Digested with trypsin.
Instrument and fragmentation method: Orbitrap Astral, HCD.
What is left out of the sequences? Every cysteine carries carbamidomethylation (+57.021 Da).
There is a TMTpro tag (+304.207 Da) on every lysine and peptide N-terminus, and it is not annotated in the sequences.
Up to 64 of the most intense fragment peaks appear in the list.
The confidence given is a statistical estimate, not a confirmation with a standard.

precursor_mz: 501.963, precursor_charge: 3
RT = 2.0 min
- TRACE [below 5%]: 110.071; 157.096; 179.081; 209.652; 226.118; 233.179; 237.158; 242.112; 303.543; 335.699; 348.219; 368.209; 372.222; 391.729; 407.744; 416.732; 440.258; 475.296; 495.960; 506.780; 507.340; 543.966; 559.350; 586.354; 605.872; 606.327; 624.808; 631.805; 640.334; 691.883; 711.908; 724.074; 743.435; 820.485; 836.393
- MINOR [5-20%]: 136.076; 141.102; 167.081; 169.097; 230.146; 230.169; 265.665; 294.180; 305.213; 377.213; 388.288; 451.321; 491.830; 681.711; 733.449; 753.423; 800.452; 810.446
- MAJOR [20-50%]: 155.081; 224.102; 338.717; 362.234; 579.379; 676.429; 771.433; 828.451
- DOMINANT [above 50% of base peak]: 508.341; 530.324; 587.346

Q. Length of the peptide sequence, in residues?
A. The peptide has 11 residues.

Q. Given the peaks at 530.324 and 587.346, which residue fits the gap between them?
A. The gap amounts to 57.022; the matching residue is glycine (G) at residue mass 57.021.

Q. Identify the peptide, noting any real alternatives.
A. GPAGPSGPAGK - confident

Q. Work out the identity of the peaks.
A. 451.321 -> y1, 508.341 -> y2, 579.379 -> y3, 676.429 -> y4, 338.717 -> y4++, 733.449 -> y5, 820.485 -> y6, 362.234 -> b1, 530.324 -> b3, 587.346 -> b4, 771.433 -> b6, 828.451 -> b7, 753.423 -> b6-H2O, 810.446 -> b7-H2O, 559.350 -> a4, 743.435 -> a6, 800.452 -> a7, 495.960 -> prec-H2O+++, 141.102 -> int. PA-CO, 155.081 -> int. GP, 169.097 -> int. PA, 224.102 -> int. GPS-H2O, 226.118 -> int. PAG, 242.112 -> int. GPS, 305.213 -> whole tag

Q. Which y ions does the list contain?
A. y1, y2, y3, y4, y5 and y6.

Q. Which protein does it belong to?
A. Collagen alpha-2(I) chain (COL1A2, P08123), residues 1054 to 1064.